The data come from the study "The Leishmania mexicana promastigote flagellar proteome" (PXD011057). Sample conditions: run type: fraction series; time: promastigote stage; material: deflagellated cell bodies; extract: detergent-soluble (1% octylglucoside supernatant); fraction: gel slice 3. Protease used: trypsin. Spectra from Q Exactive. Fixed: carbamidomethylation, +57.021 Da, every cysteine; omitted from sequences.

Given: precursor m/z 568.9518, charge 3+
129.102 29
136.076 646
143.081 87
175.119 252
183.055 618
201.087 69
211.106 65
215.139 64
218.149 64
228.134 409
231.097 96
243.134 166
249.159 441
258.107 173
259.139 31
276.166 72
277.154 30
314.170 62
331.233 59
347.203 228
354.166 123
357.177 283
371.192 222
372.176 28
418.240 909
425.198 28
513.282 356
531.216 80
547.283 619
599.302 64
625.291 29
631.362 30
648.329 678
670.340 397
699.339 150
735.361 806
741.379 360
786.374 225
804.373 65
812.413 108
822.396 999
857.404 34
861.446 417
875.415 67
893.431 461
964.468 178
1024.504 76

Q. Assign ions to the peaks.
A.
175.119: y1
276.166: y2
347.203: y3
418.240: y4
547.283: y5
648.329: y6
735.361: y7
822.396: y8
893.431: y9
964.468: y10
228.134: b2
357.177: b3
599.302: b5
670.340: b6
741.379: b7
812.413: b8
259.139: y2-NH3
875.415: y9-H2O
211.106: b2-NH3
143.081: int AA
201.087: int EA
215.139: int EL-CO
231.097: int TE
243.134: int EL
258.107: int QE
314.170: int LEA
354.166: int ELE-H2O
371.192: int QEL
372.176: int ELE

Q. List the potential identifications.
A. VQELEAAAASSTEAATR (high, 99%)

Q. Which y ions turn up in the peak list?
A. y1, y2, y3, y4, y5, y6, y7, y8, y9 and y10.